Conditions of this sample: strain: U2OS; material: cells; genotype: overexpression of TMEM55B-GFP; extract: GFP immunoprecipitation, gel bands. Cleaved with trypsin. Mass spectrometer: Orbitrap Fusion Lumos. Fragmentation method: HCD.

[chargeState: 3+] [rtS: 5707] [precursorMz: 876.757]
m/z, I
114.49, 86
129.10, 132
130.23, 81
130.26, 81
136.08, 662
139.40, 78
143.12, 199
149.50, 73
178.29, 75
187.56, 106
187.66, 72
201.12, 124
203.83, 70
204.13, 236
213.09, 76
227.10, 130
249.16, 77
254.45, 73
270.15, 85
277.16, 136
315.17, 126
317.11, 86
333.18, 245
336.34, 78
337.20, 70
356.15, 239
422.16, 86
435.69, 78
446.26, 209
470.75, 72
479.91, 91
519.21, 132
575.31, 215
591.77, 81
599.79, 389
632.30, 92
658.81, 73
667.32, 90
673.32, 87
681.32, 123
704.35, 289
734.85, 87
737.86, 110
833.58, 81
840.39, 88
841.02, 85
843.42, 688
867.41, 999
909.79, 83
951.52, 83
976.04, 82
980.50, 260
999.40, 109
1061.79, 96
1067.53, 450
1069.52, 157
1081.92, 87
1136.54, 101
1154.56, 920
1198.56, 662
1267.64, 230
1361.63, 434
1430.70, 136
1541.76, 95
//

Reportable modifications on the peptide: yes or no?
None.

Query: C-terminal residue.
It is lysine (K).

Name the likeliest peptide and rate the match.
GINDSKDLPEEYLSSIYEEIEGK [firm, 99%]

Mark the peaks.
{"129.10": "y1-H2O", "136.08": "immonium Y", "143.12": "a2", "201.12": "internal-LS", "204.13": "y2", "227.10": "internal-PE", "249.16": "internal-YL-CO", "277.16": "internal-YL", "315.17": "y3-H2O", "317.11": "internal-NDS", "333.18": "y3", "356.15": "internal-PEE", "422.16": "internal-EEY", "446.26": "y4", "470.75": "b9^2+", "519.21": "internal-PEEY", "575.31": "y5", "599.79": "b11^2+", "632.30": "internal-PEEYL", "681.32": "b12^2+", "704.35": "y6", "737.86": "b13^2+", "843.42": "b8", "867.41": "y7", "980.50": "y8", "1067.53": "y9", "1069.52": "b10", "1136.54": "y10-H2O", "1154.56": "y10", "1198.56": "b11", "1267.64": "y11", "1361.63": "b12", "1430.70": "y12"}

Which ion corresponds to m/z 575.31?
The signal at m/z 575.31 corresponds to y5, namely the last 5 residues (EIEGK), charge 1+.

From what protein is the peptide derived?
Brefeldin A-inhibited guanine nucleotide-exchange protein 2 (ARFGEF2, Q9Y6D5), residues 803 to 825.